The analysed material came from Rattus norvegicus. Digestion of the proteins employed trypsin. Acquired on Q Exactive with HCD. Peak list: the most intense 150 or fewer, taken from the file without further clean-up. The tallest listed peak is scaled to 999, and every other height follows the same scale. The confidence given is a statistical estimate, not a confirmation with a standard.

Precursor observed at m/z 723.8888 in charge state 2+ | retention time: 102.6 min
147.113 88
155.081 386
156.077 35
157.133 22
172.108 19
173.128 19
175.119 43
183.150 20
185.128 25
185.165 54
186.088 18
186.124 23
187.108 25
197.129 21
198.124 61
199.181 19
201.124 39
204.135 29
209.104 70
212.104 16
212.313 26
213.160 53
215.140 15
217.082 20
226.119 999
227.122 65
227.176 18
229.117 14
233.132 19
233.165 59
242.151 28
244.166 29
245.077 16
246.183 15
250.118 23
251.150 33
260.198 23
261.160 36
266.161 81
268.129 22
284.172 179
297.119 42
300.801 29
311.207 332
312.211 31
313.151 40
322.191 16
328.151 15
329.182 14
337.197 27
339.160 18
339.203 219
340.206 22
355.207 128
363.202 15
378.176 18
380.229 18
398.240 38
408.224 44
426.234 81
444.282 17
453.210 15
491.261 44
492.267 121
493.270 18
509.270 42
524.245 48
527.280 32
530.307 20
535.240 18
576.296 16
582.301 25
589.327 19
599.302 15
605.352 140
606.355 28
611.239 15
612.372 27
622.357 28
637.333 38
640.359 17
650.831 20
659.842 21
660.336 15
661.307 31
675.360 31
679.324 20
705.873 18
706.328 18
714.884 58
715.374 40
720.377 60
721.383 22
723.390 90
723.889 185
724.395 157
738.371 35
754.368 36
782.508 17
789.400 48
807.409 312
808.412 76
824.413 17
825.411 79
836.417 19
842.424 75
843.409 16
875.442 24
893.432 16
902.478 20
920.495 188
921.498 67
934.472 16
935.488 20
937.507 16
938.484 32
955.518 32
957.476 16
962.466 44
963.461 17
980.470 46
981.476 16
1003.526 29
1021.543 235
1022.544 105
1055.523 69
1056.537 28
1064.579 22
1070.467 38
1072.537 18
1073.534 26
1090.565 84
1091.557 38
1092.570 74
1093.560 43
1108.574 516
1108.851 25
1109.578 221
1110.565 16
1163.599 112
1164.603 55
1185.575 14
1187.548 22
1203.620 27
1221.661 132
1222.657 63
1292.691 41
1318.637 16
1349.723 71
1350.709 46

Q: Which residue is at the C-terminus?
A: Lysine, K.

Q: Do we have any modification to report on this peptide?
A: None to report.

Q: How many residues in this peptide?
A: It contains 14 residues.

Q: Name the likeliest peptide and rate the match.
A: PGALSTLSDLHAHK (confidence 0.99)

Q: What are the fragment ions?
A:
226.119 b3
1108.574 y10
155.081 b2
311.207 a4
807.409 y7
1021.543 y9
1109.578 y10 iso1
339.203 b4
920.495 y8
723.889 prec++
284.172 y2
724.395 prec++ iso1
605.352 y5
1221.661 y11
355.207 y3
492.267 y4
1163.599 b12
1022.544 y9 iso1
147.113 y1
1090.565 y10-H2O
426.234 b5
266.161 y2-H2O
808.412 y7 iso1
842.424 b9
1092.570 b11
1349.723 y13
209.104 internal-HA
921.498 y8 iso1
227.122 b3 iso1
1222.657 y11 iso1
198.124 a3
720.377 y6
714.884 prec-H2O++
1164.603 b12 iso1
789.400 y7-H2O
408.224 b5-H2O
509.270 b6-H2O
1292.691 y12
715.374 prec-NH3++
201.124 internal-LS
398.240 a5
251.150 internal-LH
527.280 b6
955.518 b10
675.360 y13++
312.211 a4 iso1
1003.526 y9-H2O
242.151 internal-GAL
622.357 b7-H2O
606.355 y5 iso1
612.372 a7
337.197 y3-H2O
185.128 internal-AL
582.301 b12++
157.133 internal-AL-CO
1064.579 a11
340.206 b4 iso1
721.383 y6 iso1
197.129 internal-TL-H2O
902.478 y8-H2O
650.831 b13++
173.128 internal-LS-CO
493.270 y4 iso1
824.413 b9-H2O
640.359 b7
937.507 b10-H2O
453.210 internal-SDLH
215.140 internal-TL
229.117 internal-DL
329.182 internal-GALS

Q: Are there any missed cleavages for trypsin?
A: The peptide contains none.

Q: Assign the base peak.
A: The peak at m/z 226.119 belongs to b3, i.e. the first 3 residues (PGA), charge 1+.